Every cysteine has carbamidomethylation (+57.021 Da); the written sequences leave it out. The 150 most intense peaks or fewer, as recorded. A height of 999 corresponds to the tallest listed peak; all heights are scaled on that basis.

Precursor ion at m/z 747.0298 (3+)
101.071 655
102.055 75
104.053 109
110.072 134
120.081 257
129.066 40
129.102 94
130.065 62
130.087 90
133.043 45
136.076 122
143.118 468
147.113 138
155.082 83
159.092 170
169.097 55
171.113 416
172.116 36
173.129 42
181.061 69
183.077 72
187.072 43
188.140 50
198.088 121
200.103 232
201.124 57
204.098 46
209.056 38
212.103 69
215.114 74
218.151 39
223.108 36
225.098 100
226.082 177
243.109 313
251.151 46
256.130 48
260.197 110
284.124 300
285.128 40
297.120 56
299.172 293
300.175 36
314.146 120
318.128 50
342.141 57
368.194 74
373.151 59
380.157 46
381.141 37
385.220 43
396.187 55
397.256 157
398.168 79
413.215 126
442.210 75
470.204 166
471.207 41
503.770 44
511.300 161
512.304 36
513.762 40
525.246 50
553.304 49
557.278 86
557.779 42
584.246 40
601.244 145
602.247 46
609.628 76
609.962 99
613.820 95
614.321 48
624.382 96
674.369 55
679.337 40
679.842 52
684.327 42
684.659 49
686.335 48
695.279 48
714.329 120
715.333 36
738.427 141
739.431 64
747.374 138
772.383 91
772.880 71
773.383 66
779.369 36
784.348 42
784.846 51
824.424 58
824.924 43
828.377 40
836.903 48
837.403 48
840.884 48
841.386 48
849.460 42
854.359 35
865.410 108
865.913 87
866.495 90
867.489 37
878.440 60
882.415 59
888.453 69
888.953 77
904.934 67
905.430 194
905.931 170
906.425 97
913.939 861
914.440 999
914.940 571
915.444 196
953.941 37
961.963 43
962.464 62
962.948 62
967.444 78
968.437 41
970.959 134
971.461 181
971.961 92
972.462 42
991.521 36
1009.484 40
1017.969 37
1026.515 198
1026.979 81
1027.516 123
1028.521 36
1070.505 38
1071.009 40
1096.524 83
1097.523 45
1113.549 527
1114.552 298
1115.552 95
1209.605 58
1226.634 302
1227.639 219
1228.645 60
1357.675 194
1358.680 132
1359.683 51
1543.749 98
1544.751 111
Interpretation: VAQNPGEWMLSCQNLNHLK (prob. 99%)
Monoisotopic mass: 2238.0674 Da
Precursor error: +0.1 ppm
Bond coverage: 17 of 18
Protein: Ceruloplasmin (CP, P00450)
Protein positions: 327-345
Organism: Homo sapiens
Precursor neutral mass: 2238.068 Da
Order taken from the database: C12-Q13
Ion assignments: imm. Q = 101.071, imm. E = 102.055, imm. M = 104.053, imm. H = 110.072, y1-18 = 129.102, y1-17 = 130.087, imm. C(cam) = 133.043, a2 = 143.118, y1 = 147.113, int. PG = 155.082, imm. W = 159.092, b2 = 171.113, b2 13C = 172.116, int. LS-28 = 173.129, int. GE = 187.072, int. AQ = 200.103, int. LS = 201.124, int. NP = 212.103, int. QN-28 = 215.114, int. QN = 243.109, int. HL = 251.151, y2 = 260.197, int. PGE = 284.124, int. PGE 13C = 285.128, b3 = 299.172, b3 13C = 300.175, int. AQN = 314.146, int. WM = 318.128, int. GEW = 373.151, a4 = 385.220, b4-17 = 396.187, y3 = 397.256, int. NPGE = 398.168, b4 = 413.215, int. PGEW = 470.204, int. PGEW 13C = 471.207, y4 = 511.300, y4 13C = 512.304, y8(2+) = 513.762, y9(2+) = 557.278, y9(2+) 13C = 557.779, int. PGEWM = 601.244, int. PGEWM 13C = 602.247, y10(2+) = 613.820, y10(2+) 13C = 614.321, y5 = 624.382, y11(2+) = 679.337, y11(2+) 13C = 679.842, int. PGEWML = 714.329, int. PGEWML 13C = 715.333, y6 = 738.427, y6 13C = 739.431, y12(2+) = 772.383, y12(2+) 13C = 772.880, y12(2+) 13C2 = 773.383, y13(2+) = 836.903, y13(2+) 13C = 837.403, y7-17 = 849.460, y14(2+) = 865.410, y14(2+) 13C = 865.913, b8 = 882.415, y15-18(2+) = 904.934, y15-17(2+) = 905.430, y15-17(2+) 13C = 905.931, y15-17(2+) 13C2 = 906.425, y15(2+) = 913.939, y15(2+) 13C = 914.440, y15(2+) 13C2 = 914.940, y15(2+) 13C3 = 915.444, y16-18(2+) = 961.963, y16-18(2+) 13C = 962.464, y16(2+) = 970.959, y16(2+) 13C = 971.461, y16(2+) 13C2 = 971.961, y16(2+) 13C3 = 972.462, y8-17 = 1009.484, y8 = 1026.515, y8 13C = 1027.516, y8 13C2 = 1028.521, y18(2+) = 1070.505, y18(2+) 13C = 1071.009, y9-17 = 1096.524, y9-17 13C = 1097.523, y9 = 1113.549, y9 13C = 1114.552, y9 13C2 = 1115.552, y10-17 = 1209.605, y10 = 1226.634, y10 13C = 1227.639, y10 13C2 = 1228.645, y11 = 1357.675, y11 13C = 1358.680, y11 13C2 = 1359.683, y12 = 1543.749, y12 13C = 1544.751

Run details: The sample analysed here came from Homo sapiens. The sample: material: blood plasma. Dissociation method: HCD.